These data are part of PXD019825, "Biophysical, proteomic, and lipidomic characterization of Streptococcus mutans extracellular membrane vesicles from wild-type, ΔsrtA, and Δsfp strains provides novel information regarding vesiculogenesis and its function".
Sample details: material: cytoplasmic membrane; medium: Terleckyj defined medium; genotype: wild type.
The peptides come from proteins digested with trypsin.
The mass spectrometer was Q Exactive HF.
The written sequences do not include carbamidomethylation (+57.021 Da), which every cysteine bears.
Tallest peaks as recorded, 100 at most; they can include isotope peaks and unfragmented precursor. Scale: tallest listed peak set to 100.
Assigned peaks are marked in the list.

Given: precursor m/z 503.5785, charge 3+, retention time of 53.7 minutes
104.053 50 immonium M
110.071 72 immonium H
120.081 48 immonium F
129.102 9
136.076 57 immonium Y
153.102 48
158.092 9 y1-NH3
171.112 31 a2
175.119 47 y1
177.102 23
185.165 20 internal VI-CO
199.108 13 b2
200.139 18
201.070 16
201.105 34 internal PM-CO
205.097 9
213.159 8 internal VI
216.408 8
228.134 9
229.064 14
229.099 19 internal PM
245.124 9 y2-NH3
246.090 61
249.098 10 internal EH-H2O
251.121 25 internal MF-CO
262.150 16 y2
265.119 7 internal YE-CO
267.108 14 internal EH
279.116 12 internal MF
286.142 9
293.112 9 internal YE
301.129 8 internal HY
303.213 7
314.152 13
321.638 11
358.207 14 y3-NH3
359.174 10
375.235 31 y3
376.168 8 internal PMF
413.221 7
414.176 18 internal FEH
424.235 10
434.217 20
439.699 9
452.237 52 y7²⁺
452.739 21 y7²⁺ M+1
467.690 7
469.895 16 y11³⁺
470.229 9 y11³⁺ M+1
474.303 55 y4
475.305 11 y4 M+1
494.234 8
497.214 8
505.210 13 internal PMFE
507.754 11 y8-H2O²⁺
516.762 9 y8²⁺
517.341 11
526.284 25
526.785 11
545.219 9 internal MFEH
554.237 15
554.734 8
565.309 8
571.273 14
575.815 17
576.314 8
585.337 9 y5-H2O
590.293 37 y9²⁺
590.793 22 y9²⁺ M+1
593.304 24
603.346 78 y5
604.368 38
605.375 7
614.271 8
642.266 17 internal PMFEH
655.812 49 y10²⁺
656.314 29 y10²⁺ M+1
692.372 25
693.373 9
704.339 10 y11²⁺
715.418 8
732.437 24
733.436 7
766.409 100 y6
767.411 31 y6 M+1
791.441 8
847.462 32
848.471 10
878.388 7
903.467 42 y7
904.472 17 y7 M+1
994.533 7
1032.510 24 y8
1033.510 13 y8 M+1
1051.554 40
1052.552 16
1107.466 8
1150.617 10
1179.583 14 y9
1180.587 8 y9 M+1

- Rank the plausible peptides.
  {"TPMFEHYEVISR": "99%"}